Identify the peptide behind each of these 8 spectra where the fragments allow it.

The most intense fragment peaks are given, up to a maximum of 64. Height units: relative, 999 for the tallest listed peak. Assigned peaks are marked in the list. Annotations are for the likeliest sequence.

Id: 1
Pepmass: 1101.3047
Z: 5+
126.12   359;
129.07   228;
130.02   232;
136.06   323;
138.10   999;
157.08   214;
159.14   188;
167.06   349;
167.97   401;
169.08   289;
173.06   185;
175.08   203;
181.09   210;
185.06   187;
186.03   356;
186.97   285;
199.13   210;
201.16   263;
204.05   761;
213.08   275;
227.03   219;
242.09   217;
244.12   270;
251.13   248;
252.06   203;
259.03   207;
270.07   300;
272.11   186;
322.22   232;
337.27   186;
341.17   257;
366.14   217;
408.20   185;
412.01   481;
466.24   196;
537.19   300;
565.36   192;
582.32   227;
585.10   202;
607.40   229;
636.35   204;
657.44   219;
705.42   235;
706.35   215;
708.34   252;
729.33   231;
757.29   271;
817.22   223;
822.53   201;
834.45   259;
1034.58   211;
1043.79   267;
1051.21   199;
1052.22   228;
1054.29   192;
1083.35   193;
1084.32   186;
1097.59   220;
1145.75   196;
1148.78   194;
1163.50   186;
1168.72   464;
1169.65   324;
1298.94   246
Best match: unidentified

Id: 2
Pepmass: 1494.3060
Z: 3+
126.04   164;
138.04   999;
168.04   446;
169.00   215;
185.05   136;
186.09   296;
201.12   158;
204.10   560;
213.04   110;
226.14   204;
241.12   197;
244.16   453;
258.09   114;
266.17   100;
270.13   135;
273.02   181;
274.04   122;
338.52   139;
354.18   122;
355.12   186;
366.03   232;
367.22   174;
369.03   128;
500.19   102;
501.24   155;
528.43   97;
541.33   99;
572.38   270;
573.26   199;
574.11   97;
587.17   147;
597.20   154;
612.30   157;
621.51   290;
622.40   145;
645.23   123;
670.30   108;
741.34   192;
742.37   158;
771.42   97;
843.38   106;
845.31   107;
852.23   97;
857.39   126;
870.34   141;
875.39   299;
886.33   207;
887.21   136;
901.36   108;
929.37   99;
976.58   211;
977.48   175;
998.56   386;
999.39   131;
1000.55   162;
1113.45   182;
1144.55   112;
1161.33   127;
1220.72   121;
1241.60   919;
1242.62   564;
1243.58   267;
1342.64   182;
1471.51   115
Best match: unassigned

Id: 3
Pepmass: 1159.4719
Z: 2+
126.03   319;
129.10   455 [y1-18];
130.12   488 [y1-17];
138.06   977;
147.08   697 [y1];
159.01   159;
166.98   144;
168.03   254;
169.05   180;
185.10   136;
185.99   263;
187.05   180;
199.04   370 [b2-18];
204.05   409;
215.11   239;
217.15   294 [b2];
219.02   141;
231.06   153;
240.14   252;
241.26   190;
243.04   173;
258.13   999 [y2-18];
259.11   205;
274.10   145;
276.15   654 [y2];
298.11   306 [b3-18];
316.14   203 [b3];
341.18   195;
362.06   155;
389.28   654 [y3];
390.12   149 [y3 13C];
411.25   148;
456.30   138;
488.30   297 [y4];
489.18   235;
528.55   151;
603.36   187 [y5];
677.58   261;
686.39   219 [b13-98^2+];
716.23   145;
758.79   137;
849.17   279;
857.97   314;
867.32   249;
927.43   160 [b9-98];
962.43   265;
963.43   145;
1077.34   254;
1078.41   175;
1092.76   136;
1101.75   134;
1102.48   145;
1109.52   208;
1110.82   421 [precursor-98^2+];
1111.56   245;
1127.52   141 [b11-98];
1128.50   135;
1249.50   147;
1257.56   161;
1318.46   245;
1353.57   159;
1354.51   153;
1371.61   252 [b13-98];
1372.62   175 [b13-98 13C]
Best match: ESVVS[+79.9663]GDDRAEEDMDDVLEK - almost certain
Bond coverage: 7 of 19

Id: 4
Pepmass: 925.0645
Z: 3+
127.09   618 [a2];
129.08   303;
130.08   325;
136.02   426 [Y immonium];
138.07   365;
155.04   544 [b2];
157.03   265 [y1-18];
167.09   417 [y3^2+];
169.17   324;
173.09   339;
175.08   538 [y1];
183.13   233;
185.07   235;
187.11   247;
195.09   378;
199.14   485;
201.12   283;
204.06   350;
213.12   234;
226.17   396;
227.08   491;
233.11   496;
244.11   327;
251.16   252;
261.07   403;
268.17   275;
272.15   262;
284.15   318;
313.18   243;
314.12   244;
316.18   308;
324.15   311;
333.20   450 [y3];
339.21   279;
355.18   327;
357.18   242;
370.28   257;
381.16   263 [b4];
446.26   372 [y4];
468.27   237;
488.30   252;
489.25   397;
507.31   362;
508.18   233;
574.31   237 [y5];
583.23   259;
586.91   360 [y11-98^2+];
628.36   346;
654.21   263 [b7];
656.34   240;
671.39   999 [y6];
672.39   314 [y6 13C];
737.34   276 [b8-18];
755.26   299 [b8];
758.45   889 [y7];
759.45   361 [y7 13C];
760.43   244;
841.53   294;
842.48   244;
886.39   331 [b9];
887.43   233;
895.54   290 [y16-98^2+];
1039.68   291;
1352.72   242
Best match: GPPEGSETMPYIDES[+79.9663]PTM[+15.9949]SPQLSAR - more likely than not; GPPEGSETMPYIDESPT[+79.9663]M[+15.9949]SPQLSAR - less likely; GPPEGSETMPYIDESPTM[+15.9949]S[+79.9663]PQLSAR - less likely
The peaks do not settle the modification site.

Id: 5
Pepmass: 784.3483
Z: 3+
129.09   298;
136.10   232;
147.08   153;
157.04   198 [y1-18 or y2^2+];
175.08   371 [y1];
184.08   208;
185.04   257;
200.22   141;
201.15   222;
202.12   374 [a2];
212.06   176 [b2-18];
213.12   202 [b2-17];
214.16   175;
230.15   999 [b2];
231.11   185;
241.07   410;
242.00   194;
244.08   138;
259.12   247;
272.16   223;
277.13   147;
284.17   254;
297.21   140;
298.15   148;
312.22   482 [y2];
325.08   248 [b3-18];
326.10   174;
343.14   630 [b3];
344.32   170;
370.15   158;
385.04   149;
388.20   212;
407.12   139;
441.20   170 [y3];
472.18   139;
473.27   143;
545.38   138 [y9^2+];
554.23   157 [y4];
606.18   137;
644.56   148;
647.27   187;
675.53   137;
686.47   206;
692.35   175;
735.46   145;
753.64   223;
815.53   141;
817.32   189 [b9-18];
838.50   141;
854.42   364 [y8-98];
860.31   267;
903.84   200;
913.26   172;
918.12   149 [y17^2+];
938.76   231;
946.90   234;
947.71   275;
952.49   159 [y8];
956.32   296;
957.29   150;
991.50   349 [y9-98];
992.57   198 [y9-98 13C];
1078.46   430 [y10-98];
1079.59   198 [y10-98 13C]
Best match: NDLSSSSGSLNLSHGSSS[+79.9663]LEHR - about even; NDLSSSSGSLNLSHGSS[+79.9663]SLEHR - less likely; NDLSSSSGSLNLSHGS[+79.9663]SSLEHR - less likely
The peaks do not settle the modification site.

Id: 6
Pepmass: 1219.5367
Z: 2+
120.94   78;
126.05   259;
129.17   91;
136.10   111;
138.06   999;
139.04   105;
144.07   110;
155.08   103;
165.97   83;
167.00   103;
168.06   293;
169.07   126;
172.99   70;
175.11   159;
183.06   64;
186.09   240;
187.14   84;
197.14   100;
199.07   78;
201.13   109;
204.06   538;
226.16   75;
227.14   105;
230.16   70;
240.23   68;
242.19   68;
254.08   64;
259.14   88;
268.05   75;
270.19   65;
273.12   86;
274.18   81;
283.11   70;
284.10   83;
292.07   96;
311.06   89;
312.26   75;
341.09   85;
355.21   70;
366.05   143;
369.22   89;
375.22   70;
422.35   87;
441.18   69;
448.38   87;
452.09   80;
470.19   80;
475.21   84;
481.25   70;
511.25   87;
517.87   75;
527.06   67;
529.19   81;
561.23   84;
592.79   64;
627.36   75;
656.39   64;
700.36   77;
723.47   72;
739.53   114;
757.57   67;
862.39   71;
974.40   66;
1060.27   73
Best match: unidentified

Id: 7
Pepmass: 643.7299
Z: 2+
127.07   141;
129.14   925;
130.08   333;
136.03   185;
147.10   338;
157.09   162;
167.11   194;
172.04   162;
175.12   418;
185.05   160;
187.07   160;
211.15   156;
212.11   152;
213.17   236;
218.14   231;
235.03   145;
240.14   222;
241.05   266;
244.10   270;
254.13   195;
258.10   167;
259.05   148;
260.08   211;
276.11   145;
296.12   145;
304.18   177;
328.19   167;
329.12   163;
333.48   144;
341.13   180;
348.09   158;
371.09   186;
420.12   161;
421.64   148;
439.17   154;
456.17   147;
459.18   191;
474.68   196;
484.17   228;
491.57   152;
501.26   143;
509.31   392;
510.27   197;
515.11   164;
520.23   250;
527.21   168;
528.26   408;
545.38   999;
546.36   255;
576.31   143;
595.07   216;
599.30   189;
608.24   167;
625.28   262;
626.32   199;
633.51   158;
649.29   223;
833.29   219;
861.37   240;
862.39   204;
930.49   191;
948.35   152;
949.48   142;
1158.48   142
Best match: none found

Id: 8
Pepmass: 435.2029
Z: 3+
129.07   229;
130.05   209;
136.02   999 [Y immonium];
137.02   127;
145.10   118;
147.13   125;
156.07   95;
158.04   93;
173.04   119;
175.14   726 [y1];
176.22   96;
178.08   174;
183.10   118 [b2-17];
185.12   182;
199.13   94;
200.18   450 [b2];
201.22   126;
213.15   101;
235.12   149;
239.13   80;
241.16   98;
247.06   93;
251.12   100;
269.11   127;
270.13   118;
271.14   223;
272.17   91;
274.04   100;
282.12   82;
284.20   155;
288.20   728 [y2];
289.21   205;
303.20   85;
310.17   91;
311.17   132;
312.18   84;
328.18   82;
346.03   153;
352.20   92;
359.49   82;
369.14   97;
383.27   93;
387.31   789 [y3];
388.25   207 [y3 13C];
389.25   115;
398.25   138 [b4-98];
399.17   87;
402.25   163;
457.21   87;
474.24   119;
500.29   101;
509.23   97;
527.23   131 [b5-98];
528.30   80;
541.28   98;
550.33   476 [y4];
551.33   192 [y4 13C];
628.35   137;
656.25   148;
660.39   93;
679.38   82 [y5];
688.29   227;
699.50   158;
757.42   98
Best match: KAS[+79.9663]EEEYVIR - almost certain
Bond coverage: 6 of 9

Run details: The sample under study is from Mus musculus. Source instrument: Orbitrap Fusion Lumos. The fragment scans are low resolution (about ±0.5 m/z).